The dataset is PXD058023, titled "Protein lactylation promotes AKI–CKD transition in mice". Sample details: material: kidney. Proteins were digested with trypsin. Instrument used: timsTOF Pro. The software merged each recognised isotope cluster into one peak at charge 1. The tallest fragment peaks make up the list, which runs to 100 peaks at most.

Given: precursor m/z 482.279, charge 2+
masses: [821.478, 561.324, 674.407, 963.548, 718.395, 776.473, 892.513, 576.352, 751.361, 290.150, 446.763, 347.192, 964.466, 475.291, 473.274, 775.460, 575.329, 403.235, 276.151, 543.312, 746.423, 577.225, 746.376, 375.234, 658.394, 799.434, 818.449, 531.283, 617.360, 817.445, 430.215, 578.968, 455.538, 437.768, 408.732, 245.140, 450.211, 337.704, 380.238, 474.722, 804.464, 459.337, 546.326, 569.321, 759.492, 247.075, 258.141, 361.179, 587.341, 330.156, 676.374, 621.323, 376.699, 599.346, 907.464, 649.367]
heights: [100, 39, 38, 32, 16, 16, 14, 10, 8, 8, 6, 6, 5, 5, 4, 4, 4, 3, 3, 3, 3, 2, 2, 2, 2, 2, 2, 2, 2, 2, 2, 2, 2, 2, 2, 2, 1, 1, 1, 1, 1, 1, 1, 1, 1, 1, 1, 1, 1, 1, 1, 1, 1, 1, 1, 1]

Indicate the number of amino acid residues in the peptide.
Residue count: 8.

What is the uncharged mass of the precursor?
962.543 Da, which is the difference m/z − 1.00728 multiplied by 2.

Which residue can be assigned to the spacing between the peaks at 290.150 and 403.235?
The residue matching the gap of 113.085 is leucine or isoleucine (L/I), residue mass 113.084.

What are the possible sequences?
AAFIK(+86.04)AEK, 90%

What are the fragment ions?
258.141: y2-H2O, 276.151: y2, 290.150: b3, 337.704: y5^2, 347.192: y3, 403.235: b4, 446.763: y7^2, 473.274: parent-H2O^2, 475.291: int FIK(+86.04), 543.312: y4-H2O, 546.326: int AFIK(+86.04), 561.324: y4, 599.346: b5-H2O, 617.360: b5, 674.407: y5, 799.434: b7-H2O, 817.445: b7, 821.478: y6, 892.513: y7, 963.548: parent